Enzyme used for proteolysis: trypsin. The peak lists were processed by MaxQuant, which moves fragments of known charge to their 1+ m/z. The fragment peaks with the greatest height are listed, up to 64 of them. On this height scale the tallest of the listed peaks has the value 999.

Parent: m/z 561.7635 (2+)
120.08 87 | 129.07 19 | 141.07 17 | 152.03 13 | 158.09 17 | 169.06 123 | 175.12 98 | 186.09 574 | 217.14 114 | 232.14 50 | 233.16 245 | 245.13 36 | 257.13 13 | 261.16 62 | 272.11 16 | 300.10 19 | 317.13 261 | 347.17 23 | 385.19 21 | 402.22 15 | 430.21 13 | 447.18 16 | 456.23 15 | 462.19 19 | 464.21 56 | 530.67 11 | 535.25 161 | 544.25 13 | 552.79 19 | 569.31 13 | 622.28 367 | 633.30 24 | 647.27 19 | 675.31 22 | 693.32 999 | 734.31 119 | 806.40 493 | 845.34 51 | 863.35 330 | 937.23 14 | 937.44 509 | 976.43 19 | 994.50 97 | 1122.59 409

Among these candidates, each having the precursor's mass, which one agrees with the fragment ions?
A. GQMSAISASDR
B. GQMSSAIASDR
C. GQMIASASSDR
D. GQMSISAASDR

The peptide is GQMIASASSDR (C).

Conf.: 0.99
Fragment ions: y7 = 693.32, b2 = 186.09, y9 = 937.44, y8 = 806.40, y6 = 622.28, b3 = 317.13, y5 = 535.25, b2-NH3 = 169.06, int. MI-CO = 217.14, y1 = 175.12, y4 = 464.21, int. MI = 245.13, y7-H2O = 675.31, b3-NH3 = 300.10, a2 = 158.09, y4-NH3 = 447.18, a4 = 402.22, b4 = 430.21